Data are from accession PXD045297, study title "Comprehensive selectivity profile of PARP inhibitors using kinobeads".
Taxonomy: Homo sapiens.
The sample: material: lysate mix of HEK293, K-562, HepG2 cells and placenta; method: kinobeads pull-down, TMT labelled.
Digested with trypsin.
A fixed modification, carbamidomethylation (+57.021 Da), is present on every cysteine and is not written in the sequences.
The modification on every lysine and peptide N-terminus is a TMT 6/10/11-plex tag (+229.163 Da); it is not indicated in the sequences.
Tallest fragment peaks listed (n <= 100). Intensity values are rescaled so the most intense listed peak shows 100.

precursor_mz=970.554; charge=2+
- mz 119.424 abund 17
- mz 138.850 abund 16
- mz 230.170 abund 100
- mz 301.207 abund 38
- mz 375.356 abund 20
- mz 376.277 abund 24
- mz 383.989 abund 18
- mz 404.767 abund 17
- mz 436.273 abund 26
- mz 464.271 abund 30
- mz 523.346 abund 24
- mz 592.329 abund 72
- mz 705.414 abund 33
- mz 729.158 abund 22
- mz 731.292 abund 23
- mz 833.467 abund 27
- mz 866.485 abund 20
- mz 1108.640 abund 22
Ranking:
1) AYQLQLQAASNFK | 99%
Molecular formula: C83[13C]8H144N20[15N]2O24
Monoisotopic mass: 1939.0933 Da
Cleavages seen: 8 of 12
From protein: Casein kinase II subunit beta (CSNK2B, P67870)
Location: 196-208
Species: Homo sapiens
Peptide ends: one end was not made by the enzyme
Residues whose order the peaks leave open: L6-Q7, A8-N11
Annotated peaks:
m/z 230.170: whole tag
m/z 301.207: b1+
m/z 376.277: y1+
m/z 436.273: a2+
m/z 464.271: b2+
m/z 523.346: y2+
m/z 592.329: b3+
m/z 705.414: b4+
m/z 833.467: b5+
m/z 866.485: y6+